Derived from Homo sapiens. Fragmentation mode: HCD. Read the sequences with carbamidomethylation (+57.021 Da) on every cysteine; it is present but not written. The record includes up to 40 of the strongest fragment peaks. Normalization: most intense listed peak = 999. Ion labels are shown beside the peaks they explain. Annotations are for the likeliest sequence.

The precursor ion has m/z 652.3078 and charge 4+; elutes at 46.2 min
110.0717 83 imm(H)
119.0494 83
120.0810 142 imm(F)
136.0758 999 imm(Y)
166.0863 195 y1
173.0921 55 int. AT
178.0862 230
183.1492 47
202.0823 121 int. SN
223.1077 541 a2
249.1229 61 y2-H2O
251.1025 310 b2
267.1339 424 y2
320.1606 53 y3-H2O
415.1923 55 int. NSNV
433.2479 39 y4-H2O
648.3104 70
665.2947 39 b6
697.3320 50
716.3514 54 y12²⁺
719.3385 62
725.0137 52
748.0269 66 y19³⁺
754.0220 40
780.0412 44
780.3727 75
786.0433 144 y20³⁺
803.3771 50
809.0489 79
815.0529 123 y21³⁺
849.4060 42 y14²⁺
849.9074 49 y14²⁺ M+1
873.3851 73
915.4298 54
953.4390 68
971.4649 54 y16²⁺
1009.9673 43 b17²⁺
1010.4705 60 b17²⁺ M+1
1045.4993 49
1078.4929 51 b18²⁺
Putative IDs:
* YSNSNVIMHETSQYHVQHLATF (0.90)
PTMs: none
Precursor mass error: +0.0 ppm
Intensity explained: 77%
From protein: Epidermal growth factor receptor kinase substrate 8-like protein 2 (EPS8L2, Q9H6S3)
Measured neutral mass: 2605.202 Da
Stretches of unproven order: S4-V6, I7-M8, H9-E10, T11-Q17, L19-A20